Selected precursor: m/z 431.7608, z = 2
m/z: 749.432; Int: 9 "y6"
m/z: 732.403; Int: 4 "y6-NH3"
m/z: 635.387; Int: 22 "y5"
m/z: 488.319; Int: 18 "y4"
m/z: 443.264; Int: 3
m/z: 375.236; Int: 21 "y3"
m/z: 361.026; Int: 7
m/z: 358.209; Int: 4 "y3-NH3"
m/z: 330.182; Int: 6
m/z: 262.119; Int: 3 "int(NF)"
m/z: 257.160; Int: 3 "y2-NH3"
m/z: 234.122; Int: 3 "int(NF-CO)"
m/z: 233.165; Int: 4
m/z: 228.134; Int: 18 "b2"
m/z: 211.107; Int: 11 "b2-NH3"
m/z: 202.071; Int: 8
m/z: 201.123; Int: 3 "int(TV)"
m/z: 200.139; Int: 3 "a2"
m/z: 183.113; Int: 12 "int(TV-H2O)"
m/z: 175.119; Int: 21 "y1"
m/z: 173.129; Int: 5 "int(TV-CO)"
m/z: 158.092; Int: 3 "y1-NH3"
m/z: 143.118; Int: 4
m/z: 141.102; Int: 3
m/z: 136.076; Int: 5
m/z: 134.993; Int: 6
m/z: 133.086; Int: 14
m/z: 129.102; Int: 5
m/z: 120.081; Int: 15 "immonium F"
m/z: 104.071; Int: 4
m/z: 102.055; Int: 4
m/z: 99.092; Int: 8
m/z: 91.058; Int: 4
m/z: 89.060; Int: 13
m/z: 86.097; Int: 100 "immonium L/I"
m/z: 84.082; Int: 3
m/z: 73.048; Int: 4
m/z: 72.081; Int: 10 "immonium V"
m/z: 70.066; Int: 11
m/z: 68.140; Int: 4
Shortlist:
  LNFITVR, probability 99%
Modified residues: none | Calculated mass: 861.5072 Da | Explained intensity: 71% | Bond coverage: 5 of 6 | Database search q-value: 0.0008 | Protein's organism: Arabidopsis thaliana | Measured neutral mass: 861.507 Da | Order not fixed by the main ion series: T5-V6

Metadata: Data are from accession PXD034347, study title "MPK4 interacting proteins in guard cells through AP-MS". Sample: Arabidopsis thaliana. Recorded for this sample: treatment: bait: anti-FLAG immunoprecipitation; extract: anti-FLAG immunoprecipitate. Proteolysis was carried out with trypsin. MS/MS on Q Exactive, fragmentation by HCD.